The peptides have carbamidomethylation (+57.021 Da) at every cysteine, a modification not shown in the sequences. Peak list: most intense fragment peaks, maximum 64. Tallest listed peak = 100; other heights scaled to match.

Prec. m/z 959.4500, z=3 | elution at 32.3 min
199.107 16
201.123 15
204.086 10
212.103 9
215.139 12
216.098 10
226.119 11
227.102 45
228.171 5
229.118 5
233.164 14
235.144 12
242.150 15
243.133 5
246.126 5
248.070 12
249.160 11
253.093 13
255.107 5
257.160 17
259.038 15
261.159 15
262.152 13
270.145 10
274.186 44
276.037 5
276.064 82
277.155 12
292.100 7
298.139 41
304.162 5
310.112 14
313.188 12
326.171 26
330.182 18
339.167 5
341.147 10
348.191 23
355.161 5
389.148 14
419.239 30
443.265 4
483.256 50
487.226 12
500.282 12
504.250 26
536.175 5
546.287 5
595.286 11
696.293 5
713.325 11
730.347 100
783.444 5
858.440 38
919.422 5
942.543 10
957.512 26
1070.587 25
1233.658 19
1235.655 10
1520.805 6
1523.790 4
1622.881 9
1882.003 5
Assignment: DCLQ[+0.9840]ALEDGHDTSSIYLVKPENTNR, 65%; or DCLQALEDGHDTSSIYLVKPENTNR as its M+1 isotope, 25%
Either deamidation, or the instrument picked a heavier isotope.
Protein match: Angiopoietin-related protein 2 (ANGPTL2, Q9UKU9); Protein positions: 277-301; Species: Homo sapiens; Measured neutral mass: 2875.328 Da
Fragment assignments (top candidate): y6 730.347, b2 276.064, y7 858.440, y4 504.250, y8 957.512, y9 1070.587, y10 1233.658, b3 389.148, int(DGH) 310.112, a2 248.070, y4-17 487.226, y6-17 713.325, int(PEN) 341.147, y13 1520.805

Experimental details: Origin (species): Homo sapiens. Digestion: trypsin. The fragmentation method was HCD.